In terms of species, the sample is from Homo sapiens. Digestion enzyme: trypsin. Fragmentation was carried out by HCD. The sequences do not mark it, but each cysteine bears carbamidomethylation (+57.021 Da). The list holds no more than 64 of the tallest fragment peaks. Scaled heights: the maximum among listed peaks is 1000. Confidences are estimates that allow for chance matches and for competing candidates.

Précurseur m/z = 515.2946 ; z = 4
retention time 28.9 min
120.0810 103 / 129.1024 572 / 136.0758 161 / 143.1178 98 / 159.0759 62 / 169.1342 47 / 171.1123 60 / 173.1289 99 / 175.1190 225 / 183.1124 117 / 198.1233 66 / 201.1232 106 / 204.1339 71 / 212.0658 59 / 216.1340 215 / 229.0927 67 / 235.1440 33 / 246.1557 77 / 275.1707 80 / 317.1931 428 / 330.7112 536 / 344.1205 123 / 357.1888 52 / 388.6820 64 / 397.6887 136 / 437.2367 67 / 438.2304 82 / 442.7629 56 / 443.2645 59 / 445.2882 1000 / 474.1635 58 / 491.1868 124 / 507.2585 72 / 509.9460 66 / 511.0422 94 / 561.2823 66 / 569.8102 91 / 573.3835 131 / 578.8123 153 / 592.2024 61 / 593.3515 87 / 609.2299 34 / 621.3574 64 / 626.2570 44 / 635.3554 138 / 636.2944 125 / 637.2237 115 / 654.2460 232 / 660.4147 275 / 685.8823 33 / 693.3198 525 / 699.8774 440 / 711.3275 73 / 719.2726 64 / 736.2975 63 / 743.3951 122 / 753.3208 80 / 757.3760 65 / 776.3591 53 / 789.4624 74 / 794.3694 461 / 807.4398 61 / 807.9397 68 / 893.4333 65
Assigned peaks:
m/z 175.12: y1 +R
m/z 246.16: y2 +A
m/z 317.19: y3 +A
m/z 445.29: y4 +K
m/z 573.38: y5 +K
m/z 660.41: y6 +S
m/z 330.71: y6^2+
m/z 789.46: y7 +E
m/z 593.35: y11^2+
m/z 357.19: b3 +RAE
m/z 437.24: b7^2+
m/z 578.81: b10^2+ +PVS
m/z 635.36: b11^2+ +L
m/z 699.88: b12^2+ +E
m/z 743.40: b13^2+ +S
m/z 807.44: b14^2+ +K
m/z 443.26: y8-NH3^2+
m/z 757.38: b6-NH3
m/z 569.81: b10-H2O^2+
m/z 511.04: precursor-NH3^4+
m/z 173.13: SL-CO internal
m/z 183.11: SL-H2O internal
m/z 198.12: SK-H2O internal
m/z 201.12: SL internal
m/z 216.13: SK internal
m/z 120.08: Imm-F
m/z 807.94: b14^2+ 13C
Proposed peptides:
  RAERFNVPVSLESKKAAR (prob. 99%)
Formula: C89H152N30O26 | Theoretical neutral mass: 2057.1494 Da | Precursor error: -0.1 ppm | Matched intensity: 54% | Bond coverage: 10 of 17 | Source protein: SAP domain-containing ribonucleoprotein (SARNP, P82979) | Taxon: Homo sapiens | Measured neutral mass: 2057.149 Da